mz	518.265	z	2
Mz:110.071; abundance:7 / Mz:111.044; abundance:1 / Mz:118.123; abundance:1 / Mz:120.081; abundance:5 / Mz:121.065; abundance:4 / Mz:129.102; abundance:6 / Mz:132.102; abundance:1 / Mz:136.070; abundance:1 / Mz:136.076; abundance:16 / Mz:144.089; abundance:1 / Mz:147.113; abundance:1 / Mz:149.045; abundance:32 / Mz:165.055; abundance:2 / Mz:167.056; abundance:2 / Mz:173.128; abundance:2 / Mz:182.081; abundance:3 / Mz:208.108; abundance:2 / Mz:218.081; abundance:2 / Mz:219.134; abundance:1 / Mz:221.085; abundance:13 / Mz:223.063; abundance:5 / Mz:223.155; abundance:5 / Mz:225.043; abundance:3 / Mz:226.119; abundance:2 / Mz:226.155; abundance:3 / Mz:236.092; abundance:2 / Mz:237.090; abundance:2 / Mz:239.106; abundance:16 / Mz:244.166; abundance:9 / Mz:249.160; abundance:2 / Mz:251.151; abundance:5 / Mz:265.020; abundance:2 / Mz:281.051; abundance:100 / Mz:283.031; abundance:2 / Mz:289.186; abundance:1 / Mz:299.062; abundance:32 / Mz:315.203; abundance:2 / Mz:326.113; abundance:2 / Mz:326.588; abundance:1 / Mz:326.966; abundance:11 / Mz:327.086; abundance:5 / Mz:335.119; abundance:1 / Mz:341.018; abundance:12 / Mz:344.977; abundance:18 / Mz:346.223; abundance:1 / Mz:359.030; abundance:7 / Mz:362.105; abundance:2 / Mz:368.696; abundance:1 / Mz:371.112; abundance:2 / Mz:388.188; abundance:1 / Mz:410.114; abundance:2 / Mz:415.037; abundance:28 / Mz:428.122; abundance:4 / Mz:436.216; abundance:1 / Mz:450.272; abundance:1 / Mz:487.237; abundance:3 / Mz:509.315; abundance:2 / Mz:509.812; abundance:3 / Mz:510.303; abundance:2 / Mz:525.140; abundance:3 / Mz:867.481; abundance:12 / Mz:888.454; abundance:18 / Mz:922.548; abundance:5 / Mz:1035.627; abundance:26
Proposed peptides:
1) FPQNSRSSL - 90%
Chemical formula: C44H70N14O15
Explained intensity: 6%
Backbone bonds with an ion: 4 of 8
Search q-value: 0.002
From protein: Histone-lysine N-methyltransferase SETD5 (SETD5, Q9C0A6)
Species: Homo sapiens
Residues whose order the peaks leave open: P2-N4, S5-S7
Fragment ions:
  120.081 immonium F
  132.102 y1+
  219.134 y2+
  436.216 y8-NH3++
  487.237 b4+
  888.454 y8+

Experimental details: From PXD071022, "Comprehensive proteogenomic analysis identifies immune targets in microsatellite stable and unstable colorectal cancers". organism=Homo sapiens. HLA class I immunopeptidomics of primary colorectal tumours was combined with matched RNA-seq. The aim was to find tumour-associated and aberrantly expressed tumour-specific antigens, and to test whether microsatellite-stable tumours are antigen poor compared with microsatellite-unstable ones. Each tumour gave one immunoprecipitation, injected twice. Sample details: material: primary tumor tissue (colon); clinical group: colorectal adenocarcinoma; extract: HLA class I peptides (W6/32 immunoprecipitation). Protease: none. MS/MS acquired on Orbitrap Ascend.